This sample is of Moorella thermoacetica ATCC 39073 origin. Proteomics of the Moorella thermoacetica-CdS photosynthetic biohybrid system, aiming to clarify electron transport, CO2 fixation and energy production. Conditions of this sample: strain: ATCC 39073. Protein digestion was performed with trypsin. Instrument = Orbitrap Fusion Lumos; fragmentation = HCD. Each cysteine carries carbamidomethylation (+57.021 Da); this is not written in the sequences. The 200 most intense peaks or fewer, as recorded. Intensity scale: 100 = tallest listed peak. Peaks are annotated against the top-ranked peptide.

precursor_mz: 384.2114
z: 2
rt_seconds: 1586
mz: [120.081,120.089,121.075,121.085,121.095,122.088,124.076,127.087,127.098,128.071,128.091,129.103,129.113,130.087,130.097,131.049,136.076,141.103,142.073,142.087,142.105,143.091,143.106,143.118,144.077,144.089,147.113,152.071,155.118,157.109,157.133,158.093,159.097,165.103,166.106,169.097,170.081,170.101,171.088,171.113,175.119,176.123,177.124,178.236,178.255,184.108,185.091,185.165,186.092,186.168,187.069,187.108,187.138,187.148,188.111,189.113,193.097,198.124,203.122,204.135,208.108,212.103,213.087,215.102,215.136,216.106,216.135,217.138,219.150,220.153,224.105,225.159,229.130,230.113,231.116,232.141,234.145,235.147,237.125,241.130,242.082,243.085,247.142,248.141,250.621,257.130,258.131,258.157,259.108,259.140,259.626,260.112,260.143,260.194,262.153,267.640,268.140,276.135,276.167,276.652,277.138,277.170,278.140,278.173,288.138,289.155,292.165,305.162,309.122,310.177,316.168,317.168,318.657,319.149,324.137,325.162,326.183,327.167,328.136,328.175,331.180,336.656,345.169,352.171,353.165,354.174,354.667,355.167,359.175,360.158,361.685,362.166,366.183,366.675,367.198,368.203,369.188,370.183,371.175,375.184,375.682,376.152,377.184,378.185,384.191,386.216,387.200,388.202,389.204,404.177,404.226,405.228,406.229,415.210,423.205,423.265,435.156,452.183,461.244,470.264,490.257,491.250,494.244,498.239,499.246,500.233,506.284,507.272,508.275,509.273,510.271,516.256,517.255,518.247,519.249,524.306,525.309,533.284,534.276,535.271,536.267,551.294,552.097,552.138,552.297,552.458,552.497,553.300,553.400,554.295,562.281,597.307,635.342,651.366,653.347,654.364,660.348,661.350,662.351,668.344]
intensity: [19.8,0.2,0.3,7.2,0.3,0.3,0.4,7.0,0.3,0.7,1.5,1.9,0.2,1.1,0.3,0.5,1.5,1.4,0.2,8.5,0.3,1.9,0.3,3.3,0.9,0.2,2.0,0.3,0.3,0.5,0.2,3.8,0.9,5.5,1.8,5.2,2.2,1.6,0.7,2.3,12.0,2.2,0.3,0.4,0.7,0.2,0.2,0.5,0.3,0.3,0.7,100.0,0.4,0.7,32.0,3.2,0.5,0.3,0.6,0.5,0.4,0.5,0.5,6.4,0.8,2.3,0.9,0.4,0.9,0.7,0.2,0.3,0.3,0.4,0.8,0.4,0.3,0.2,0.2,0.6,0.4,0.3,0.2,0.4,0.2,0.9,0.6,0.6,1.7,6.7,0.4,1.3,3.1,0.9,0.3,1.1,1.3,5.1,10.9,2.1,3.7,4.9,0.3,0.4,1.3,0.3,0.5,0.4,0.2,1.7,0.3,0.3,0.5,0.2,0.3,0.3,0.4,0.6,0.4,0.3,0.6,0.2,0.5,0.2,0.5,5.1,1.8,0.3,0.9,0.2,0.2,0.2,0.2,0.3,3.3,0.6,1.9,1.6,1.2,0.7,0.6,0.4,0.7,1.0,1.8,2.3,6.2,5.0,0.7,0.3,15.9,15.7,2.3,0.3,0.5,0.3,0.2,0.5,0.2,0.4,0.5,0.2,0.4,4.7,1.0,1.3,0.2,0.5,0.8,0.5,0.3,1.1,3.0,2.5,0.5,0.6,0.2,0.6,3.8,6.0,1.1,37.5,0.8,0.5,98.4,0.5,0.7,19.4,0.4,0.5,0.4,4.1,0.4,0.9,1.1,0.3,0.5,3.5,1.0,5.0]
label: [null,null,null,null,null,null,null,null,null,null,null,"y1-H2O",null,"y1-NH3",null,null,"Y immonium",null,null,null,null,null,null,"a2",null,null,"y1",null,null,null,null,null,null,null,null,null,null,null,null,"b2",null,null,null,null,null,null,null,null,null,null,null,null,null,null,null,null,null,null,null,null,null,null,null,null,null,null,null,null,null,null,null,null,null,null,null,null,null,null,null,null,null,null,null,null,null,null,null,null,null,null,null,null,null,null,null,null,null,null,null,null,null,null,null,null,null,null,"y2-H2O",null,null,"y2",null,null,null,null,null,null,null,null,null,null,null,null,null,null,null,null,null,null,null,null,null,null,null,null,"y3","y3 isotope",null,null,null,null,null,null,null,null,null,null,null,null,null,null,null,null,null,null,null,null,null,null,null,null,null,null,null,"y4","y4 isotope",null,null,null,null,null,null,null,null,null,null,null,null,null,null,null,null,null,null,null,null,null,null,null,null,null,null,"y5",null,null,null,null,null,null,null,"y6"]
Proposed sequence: VAVMGYK - fairly confident
Elemental formula: C35H58N8O9S | Mass error: +4.6 ppm | Share of listed intensity explained: 5% | Bond coverage: 6 of 6 | Residues the ladder does not order: none